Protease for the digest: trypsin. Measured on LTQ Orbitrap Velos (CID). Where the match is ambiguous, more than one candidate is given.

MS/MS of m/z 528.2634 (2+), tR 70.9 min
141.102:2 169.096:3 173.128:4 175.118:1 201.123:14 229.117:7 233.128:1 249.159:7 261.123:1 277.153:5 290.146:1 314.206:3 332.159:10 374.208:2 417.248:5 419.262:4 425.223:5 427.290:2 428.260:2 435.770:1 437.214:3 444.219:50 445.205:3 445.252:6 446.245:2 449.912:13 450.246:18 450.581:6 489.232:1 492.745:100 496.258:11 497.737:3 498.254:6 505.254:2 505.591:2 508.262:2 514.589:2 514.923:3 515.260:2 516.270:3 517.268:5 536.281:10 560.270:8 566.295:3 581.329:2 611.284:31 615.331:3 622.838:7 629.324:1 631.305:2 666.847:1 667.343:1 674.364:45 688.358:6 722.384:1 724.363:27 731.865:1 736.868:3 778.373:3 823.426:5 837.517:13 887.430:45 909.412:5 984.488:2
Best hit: APYLDAFMK
Certainty: near certain, 99%
Modified residues: none; Error: -3.3 ppm; Explained intensity: 62%; Bonds covered: 8 of 8; Measured neutral mass: 1054.512 Da; Order not shown by the fragments: none
Fragment matches: 141.102 [a2], 169.096 [b2], 201.123 [int(LD-CO)], 229.117 [int(LD)], 249.159 [int(YL-CO)], 261.123 [y2-NH3], 277.153 [int(YL)], 332.159 [b3], 374.208 [int(PYL)], 425.223 [y3], 444.219 [y7²⁺], 489.232 [int(PYLD)], 492.745 [y8²⁺], 496.258 [y4], 560.270 [b5], 611.284 [y5], 631.305 [b6], 724.363 [y6], 778.373 [b7], 887.430 [y7], 909.412 [b8], 984.488 [y8]